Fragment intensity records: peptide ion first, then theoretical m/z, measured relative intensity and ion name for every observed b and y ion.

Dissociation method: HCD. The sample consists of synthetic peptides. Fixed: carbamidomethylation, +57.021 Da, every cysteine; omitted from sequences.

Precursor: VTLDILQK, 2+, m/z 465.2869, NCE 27
```
• 147.113 — 4 y1;
• 201.123 — 37 b2;
• 251.173 — 1 y4^2+;
• 275.171 — 9 y2;
• 314.207 — 1 b3;
• 365.229 — 4 y6^2+;
• 388.255 — 10 y3;
• 415.753 — 3 y7^2+;
• 429.234 — 3 b4;
• 501.340 — 14 y4;
• 542.318 — 1 b5;
• 616.366 — 38 y5;
• 655.403 — 1 b6;
• 729.451 — 100 y6;
• 783.461 — 1 b7;
• 830.498 — 59 y7
```

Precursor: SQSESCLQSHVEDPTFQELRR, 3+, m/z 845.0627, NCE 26
```
• 175.119 — 7 y1;
• 216.098 — 34 b2;
• 303.130 — 8 b3;
• 432.173 — 7 b4;
• 523.791 — 65 y8^2+;
• 581.304 — 13 y9^2+;
• 645.826 — 16 y10^2+;
• 695.360 — 12 y11^2+;
• 763.889 — 10 y12^2+;
• 807.405 — 29 y13^2+;
• 871.434 — 16 y14^2+;
• 927.977 — 11 y15^2+;
• 1007.992 — 15 y16^2+;
• 1046.574 — 13 y8;
• 1051.508 — 47 y17^2+;
• 1116.029 — 22 y18^2+;
• 1159.545 — 100 y19^2+;
• 1487.607 — 19 b13
```

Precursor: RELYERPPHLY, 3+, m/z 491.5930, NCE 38
```
• 182.081 — 17 y1;
• 286.151 — 7 b2;
• 295.165 — 9 y2;
• 346.174 — 2 b5^2+;
• 399.235 — 10 b3;
• 424.225 — 69 b6^2+;
• 432.224 — 1 y3;
• 472.751 — 42 b7^2+;
• 521.277 — 45 b8^2+;
• 529.277 — 1 y4;
• 562.298 — 10 b4;
• 589.807 — 100 b9^2+;
• 626.330 — 4 y5;
• 646.349 — 3 b10^2+;
• 691.341 — 11 b5;
• 782.431 — 1 y6;
• 847.442 — 5 b6;
• 911.473 — 1 y7;
• 1041.548 — 6 b8;
• 1074.537 — 1 y8
```

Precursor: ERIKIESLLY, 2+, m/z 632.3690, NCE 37
```
• 182.081 — 54 y1;
• 286.151 — 26 b2;
• 295.165 — 54 y2;
• 320.711 — 19 b5^2+;
• 385.232 — 22 b6^2+;
• 399.235 — 18 b3;
• 428.748 — 36 b7^2+;
• 485.290 — 45 b8^2+;
• 527.330 — 57 b4;
• 541.832 — 11 b9^2+;
• 640.414 — 56 b5;
• 769.457 — 84 b6;
• 856.489 — 56 b7;
• 969.573 — 100 b8;
• 1082.657 — 17 b9
```

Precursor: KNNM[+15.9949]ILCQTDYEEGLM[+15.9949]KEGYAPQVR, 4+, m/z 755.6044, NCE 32
```
• 175.119 — 87 y1;
• 250.153 — 10 y4^2+;
• 252.615 — 10 b4^2+;
• 357.188 — 13 b3;
• 499.299 — 91 y4;
• 504.223 — 26 b4;
• 570.336 — 36 y5;
• 597.800 — 13 y10^2+;
• 617.308 — 65 b5;
• 654.342 — 10 y11^2+;
• 682.853 — 16 y12^2+;
• 730.392 — 65 b6;
• 733.399 — 23 y6;
• 747.375 — 100 y13^2+;
• 790.421 — 59 y7;
• 811.896 — 34 y14^2+;
• 890.422 — 23 b7;
• 893.427 — 35 y15^2+;
• 919.463 — 67 y8;
• 950.941 — 31 y16^2+;
• 1001.465 — 29 y17^2+;
• 1018.481 — 15 b8;
• 1047.558 — 25 y9
```

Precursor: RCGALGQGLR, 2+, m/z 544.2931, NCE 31
```
• 175.119 — 100 y1;
• 288.203 — 2 y2;
• 308.155 — 4 b6^2+;
• 317.139 — 3 b2;
• 345.224 — 5 y3;
• 372.185 — 9 b7^2+;
• 400.695 — 22 b8^2+;
• 445.198 — 16 b4;
• 466.243 — 10 y9^2+;
• 530.305 — 24 y5;
• 558.282 — 38 b5;
• 615.303 — 21 b6;
• 643.389 — 12 y6;
• 714.426 — 4 y7;
• 743.362 — 43 b7;
• 771.447 — 41 y8;
• 800.383 — 56 b8;
• 913.467 — 63 b9;
• 931.478 — 92 y9
```

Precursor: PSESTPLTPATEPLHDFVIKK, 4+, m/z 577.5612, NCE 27
```
• 147.113 — 4 y1;
• 185.092 — 2 b2;
• 275.208 — 4 y2;
• 314.135 — 3 b3;
• 388.292 — 1 y3;
• 401.167 — 1 b4;
• 443.761 — 2 y7^2+;
• 487.360 — 1 y4;
• 498.949 — 83 y13^3+;
• 502.214 — 15 b5;
• 532.631 — 12 y14^3+;
• 548.829 — 6 y9^2+;
• 599.267 — 8 b6;
• 602.677 — 2 y16^3+;
• 613.351 — 1 y10^2+;
• 634.429 — 2 y5;
• 663.874 — 8 y11^2+;
• 699.393 — 10 y12^2+;
• 712.351 — 18 b7;
• 737.395 — 1 y20^3+;
• 747.919 — 100 y13^2+;
• 798.443 — 12 y14^2+;
• 813.399 — 6 b8;
• 854.985 — 1 y15^2+;
• 886.515 — 1 y7;
• 1096.651 — 4 y9;
• 1225.694 — 1 y10;
• 1326.742 — 1 y11;
• 1397.779 — 1 y12
```

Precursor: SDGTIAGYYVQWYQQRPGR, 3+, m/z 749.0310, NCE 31
```
• 175.119 — 10 y1;
• 203.066 — 18 b2;
• 260.088 — 10 b3;
• 329.193 — 13 y3;
• 361.135 — 13 b4;
• 474.219 — 3 b5;
• 545.781 — 2 y8^2+;
• 609.810 — 4 y9^2+;
• 613.353 — 1 y5;
• 659.344 — 6 y10^2+;
• 740.876 — 15 y11^2+;
• 822.408 — 9 y12^2+;
• 850.918 — 68 y13^2+;
• 886.437 — 100 y14^2+;
• 904.475 — 1 y7;
• 942.979 — 31 y15^2+;
• 993.503 — 4 y16^2+;
• 1022.013 — 12 y17^2+;
• 1090.554 — 2 y8;
• 1218.613 — 2 y9
```

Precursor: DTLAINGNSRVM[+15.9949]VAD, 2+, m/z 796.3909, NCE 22
```
• 205.082 — 11 y2;
• 217.082 — 7 b2;
• 304.150 — 23 y3;
• 330.166 — 34 b3;
• 401.203 — 93 b4;
• 451.186 — 16 y4;
• 514.287 — 45 b5;
• 596.293 — 10 y11^2+;
• 628.330 — 15 b6;
• 631.812 — 12 y12^2+;
• 644.819 — 40 b12^2+;
• 685.352 — 8 b7;
• 694.354 — 55 b13^2+;
• 706.355 — 15 y6;
• 729.872 — 44 b14^2+;
• 793.387 — 13 y7;
• 964.452 — 36 y9;
• 1078.495 — 100 y10;
• 1141.596 — 14 b11;
• 1191.579 — 38 y11;
• 1262.616 — 20 y12;
• 1288.631 — 13 b12;
• 1387.700 — 10 b13
```

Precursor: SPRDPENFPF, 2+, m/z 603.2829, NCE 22
```
• 166.086 — 2 y1;
• 263.139 — 100 y2;
• 341.193 — 1 b3;
• 398.683 — 3 b7^2+;
• 410.207 — 10 y3;
• 456.220 — 2 b4;
• 472.217 — 10 b8^2+;
• 520.743 — 10 b9^2+;
• 524.250 — 1 y4;
• 553.273 — 1 b5;
• 682.315 — 3 b6;
• 750.346 — 1 y6;
• 796.358 — 16 b7;
• 943.427 — 95 b8;
• 1021.474 — 1 y8
```

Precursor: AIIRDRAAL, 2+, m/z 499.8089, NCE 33
```
• 132.102 — 97 y1;
• 185.128 — 86 b2;
• 203.139 — 33 y2;
• 274.176 — 2 y3;
• 298.213 — 7 b3;
• 351.206 — 12 y6^2+;
• 363.224 — 100 b6^2+;
• 398.743 — 29 b7^2+;
• 407.748 — 84 y7^2+;
• 430.277 — 91 y4;
• 454.314 — 17 b4;
• 464.290 — 8 y8^2+;
• 545.304 — 56 y5;
• 569.341 — 79 b5;
• 701.405 — 4 y6;
• 796.479 — 2 b7;
• 814.489 — 3 y7
```